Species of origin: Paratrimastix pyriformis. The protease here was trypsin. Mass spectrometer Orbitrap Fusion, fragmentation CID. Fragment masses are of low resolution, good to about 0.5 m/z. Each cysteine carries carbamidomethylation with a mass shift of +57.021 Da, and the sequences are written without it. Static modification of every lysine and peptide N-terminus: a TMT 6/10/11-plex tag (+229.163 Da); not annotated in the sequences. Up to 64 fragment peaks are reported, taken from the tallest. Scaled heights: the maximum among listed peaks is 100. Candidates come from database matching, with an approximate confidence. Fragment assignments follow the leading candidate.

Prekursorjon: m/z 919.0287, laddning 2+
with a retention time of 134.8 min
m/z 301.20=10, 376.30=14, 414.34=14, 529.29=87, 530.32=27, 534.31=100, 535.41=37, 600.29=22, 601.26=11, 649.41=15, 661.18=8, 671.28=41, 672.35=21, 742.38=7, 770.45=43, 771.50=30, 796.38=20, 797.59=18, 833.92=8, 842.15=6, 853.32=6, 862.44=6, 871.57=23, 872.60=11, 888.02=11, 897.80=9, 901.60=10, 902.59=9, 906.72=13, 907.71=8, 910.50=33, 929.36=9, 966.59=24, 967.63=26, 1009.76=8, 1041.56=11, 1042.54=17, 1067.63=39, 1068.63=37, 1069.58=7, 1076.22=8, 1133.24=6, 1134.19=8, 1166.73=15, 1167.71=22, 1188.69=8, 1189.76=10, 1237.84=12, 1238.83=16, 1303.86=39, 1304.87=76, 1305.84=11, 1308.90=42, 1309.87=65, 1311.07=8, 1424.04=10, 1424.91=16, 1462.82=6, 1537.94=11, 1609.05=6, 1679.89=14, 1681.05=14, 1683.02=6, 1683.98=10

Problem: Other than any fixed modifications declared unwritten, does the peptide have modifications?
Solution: No modifications to list.

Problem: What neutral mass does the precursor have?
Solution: 1836.043 Da. Working: subtract the proton mass 1.00728 from the m/z, then multiply by 2.

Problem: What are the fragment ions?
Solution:
534.31  y3+
529.29  b3+
770.45  b6+
1308.90  y11+
671.28  b5+
1303.86  b11+
1067.63  y8+
535.41  y3+ iso1
530.32  b3+ iso1
966.59  y7+
871.57  b7+
600.29  b4+
672.35  b5+ iso1
796.38  y5+
649.41  y4+
1166.73  y9+
414.34  b2+
376.30  y1+
1237.84  y10+
872.60  b7+ iso1
1041.56  b9+
601.26  b4+ iso1
301.20  b1+
1188.69  b10+
742.38  a6+
853.32  b7-H2O+

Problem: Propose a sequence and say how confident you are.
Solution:
#1 ALDAAVTGLFDGTK - 99%

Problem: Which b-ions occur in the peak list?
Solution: b1, b2, b3, b4, b5, b6, b7, b9, b10 and b11.

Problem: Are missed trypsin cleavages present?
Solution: No missed sites.